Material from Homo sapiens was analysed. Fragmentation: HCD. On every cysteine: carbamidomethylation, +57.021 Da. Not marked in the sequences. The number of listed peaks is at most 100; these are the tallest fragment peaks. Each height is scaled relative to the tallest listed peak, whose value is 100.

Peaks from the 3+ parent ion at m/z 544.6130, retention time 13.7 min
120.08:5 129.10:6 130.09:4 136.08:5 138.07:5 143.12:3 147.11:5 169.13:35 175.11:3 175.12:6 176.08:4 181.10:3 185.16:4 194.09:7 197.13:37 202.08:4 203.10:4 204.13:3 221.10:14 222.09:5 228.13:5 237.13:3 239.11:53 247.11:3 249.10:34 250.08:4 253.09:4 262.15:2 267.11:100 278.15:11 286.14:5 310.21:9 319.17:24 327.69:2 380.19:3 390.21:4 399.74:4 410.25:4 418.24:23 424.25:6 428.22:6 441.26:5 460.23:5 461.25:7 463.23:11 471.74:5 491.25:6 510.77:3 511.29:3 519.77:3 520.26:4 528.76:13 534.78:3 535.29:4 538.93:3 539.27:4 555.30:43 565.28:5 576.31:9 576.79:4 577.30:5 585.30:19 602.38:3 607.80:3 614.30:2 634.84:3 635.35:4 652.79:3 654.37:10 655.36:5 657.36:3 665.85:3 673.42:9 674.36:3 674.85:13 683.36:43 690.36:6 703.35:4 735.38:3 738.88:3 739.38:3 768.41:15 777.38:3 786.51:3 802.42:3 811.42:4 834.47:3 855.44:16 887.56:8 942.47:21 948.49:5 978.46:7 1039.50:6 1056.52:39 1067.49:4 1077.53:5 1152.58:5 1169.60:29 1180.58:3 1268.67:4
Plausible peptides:
1) HEPVINSSNVHVGSR (very strong)
Mods: none; Calculated mass: 1630.8176 Da; Cleavages seen: 13 of 14; Species: Homo sapiens; Neutral mass: 1630.817 Da; Order taken from the database: H1-E2
Peaks accounted for:
169.13  internal PV-28
175.12  y1
197.13  internal PV
202.08  internal NS
228.13  internal IN
237.13  internal VH
239.11  a2
249.10  b2-18
262.15  y2
267.11  b2
278.15  y5^2+
310.21  internal PVI
319.17  y3
327.69  y6^2+
380.19  b7-18^2+
418.24  y4
424.25  internal PVIN
428.22  y8^2+
463.23  b4
471.74  y9^2+
511.29  internal PVINS
528.76  y10^2+
538.93  parent-17^3+
539.27  b10^2+
555.30  y5
576.31  b5
576.79  y11-17^2+
577.30  y11-17^2+ iso1
585.30  y11^2+
607.80  b11^2+
634.84  y12^2+
635.35  y12^2+ iso1
654.37  y6
674.36  y13-18^2+
674.85  y13-17^2+
683.36  y13^2+
690.36  b6
738.88  y14-18^2+
739.38  y14-18^2+ iso1
768.41  y7
777.38  b7
855.44  y8
942.47  y9
978.46  b9
1039.50  y10-17
1056.52  y10
1077.53  b10
1152.58  y11-17
1169.60  y11
1268.67  y12